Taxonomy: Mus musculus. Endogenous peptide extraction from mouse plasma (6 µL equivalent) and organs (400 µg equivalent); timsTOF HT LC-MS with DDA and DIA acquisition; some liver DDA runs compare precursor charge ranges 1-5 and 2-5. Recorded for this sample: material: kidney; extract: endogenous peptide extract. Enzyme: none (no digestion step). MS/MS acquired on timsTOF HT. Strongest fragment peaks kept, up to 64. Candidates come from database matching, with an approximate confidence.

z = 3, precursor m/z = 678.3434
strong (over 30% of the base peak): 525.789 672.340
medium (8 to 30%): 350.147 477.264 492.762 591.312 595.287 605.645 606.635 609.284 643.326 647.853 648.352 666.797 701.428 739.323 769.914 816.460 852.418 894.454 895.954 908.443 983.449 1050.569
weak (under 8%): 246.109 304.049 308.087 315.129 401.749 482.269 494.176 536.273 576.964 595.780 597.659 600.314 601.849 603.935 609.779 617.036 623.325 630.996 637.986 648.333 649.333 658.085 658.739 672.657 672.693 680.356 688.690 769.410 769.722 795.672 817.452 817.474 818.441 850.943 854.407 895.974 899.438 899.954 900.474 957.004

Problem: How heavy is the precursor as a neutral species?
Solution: M = (m/z − 1.00728) × 3 = 2032.008 Da.

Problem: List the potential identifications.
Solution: {"SGTSYKDLMPHDLARAALS": "99%"}

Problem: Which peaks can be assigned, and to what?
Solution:
525.79,y10^2
672.34,prec-H2O^3
816.46,y8
739.32,b7
648.35,y12^2 iso1
647.85,y12^2
983.45,b9
609.28,b11^2
852.42,b8
591.31,y11^2
701.43,y7
477.26,y9^2
894.45,y16^2
1050.57,y10
666.80,b12^2
350.15,internal PHD
315.13,b4-H2O
850.94,y15^2
649.33,y18^3
769.41,y14^2
899.44,b17-NH3^2
672.66,prec-NH3^3
246.11,b3